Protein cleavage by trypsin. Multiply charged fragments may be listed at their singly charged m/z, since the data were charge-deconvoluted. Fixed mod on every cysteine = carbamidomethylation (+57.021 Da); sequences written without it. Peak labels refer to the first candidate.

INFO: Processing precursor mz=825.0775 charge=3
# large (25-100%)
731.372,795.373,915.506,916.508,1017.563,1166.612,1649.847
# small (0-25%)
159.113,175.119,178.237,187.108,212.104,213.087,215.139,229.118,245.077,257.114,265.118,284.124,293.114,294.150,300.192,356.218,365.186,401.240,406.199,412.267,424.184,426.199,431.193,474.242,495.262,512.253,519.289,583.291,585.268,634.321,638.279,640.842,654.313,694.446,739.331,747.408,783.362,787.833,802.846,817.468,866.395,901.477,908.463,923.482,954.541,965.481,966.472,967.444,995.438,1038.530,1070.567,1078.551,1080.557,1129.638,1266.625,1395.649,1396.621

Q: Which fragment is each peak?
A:
294.150,y2+
365.186,y3+
512.253,y4+
583.291,y5+
795.373,y7+
908.463,y8+
965.481,y9+
1078.551,y10+
187.108,b2+
300.192,b3+
401.240,b4+
923.482,b9+
1038.530,b10+
1266.625,b12+
1395.649,b13+
634.321,y6-CH4SO+
731.372,y7-CH4SO+
901.477,y9-CH4SO+
474.242,y9-H2O++
159.113,a2+
284.124,PDA internal
424.184,PDPN internal
426.199,DPNV internal
431.193,PDAF internal
638.279,PDPNVD internal
654.313,PNVDID internal

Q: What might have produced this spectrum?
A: SVITPDPNVDIDEIGIPDAFAM(+15.99)K [99%]

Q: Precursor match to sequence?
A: The theoretical value, m/z 825.0771, yields a relative error of +0.5 ppm.

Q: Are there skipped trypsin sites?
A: There are none.

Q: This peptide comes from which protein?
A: DNA-directed RNA polymerase subunit (LOC118268830, A0A9R0D404, Spodoptera frugiperda), residues 421 to 443; it is shared, with other genes numbering 2.

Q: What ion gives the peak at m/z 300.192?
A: m/z 300.192 = b3+; the first 3 residues (SVI), charge 1+.